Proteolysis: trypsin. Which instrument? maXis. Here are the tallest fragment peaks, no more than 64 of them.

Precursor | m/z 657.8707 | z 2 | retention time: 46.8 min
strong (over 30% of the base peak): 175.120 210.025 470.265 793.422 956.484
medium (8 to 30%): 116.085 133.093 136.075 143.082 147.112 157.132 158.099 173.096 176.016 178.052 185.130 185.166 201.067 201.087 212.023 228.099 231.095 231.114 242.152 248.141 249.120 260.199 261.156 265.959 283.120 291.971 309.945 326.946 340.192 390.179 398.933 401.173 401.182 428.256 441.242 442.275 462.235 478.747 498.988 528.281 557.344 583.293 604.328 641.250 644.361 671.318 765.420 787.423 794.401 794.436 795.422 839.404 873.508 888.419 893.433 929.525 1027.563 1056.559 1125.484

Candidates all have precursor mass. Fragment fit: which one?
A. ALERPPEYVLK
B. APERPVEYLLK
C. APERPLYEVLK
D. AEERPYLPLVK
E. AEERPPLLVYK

A, ALERPPEYVLK.

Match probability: 98%
Explained peaks:
y1: 147.112
y2: 260.199
b2: 185.130
b4: 470.265
b7: 793.422
b8: 956.484
b8++: 478.747
b9++: 528.281
a2: 157.132
a4: 442.275
immonium Y: 136.075